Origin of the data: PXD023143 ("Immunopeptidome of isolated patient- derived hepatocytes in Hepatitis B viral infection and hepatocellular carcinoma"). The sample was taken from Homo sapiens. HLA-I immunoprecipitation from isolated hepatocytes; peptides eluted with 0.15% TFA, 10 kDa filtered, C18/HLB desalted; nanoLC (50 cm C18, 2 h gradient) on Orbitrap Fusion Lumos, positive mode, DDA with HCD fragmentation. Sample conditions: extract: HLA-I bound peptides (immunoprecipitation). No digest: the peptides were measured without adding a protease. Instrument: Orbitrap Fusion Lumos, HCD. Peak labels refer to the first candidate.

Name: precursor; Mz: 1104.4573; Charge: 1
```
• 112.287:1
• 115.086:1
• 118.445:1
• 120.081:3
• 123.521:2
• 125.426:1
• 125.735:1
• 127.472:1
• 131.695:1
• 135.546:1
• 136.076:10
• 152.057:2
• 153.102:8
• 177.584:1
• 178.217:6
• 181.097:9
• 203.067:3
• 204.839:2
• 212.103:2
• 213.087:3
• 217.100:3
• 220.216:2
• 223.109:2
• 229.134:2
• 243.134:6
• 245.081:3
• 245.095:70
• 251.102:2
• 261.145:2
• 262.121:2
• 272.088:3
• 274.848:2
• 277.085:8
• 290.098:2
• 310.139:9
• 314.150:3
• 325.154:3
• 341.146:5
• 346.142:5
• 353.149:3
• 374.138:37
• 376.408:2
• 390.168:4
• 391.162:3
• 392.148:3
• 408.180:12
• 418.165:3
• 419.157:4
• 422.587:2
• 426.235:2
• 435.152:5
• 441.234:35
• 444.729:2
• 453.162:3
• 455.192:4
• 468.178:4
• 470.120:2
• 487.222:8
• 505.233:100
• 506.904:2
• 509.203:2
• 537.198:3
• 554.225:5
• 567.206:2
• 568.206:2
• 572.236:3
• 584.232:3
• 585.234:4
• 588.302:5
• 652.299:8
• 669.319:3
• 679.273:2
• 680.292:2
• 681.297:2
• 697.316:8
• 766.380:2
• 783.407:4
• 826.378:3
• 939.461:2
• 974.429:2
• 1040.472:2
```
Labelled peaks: 120.081 F immonium, 136.076 Y immonium, 223.109 a2, 243.134 y2-H2O, 251.102 b2, 261.145 y2, 272.088 SDS-H2O internal, 290.098 SDS internal, 374.138 PM[Oxidation]E internal, 390.168 y3-H2O, 408.180 y3, 435.152 b4-H2O, 441.234 y4-CH4SO, 453.162 b4, 487.222 y4-H2O, 505.233 y4, 588.302 y5-CH4SO, 652.299 y5, 679.273 b6-H2O
Peptide call: YSDSFPM[Oxidation]EL
Assignment confidence: very strong
Chemical formula: C49H69N9O18S
Monoisotopic mass: 1103.4481 Da
Protein match: Signal transducer and activator of transcription 3 (STAT3, P40763)
Precursor neutral mass: 1103.450 Da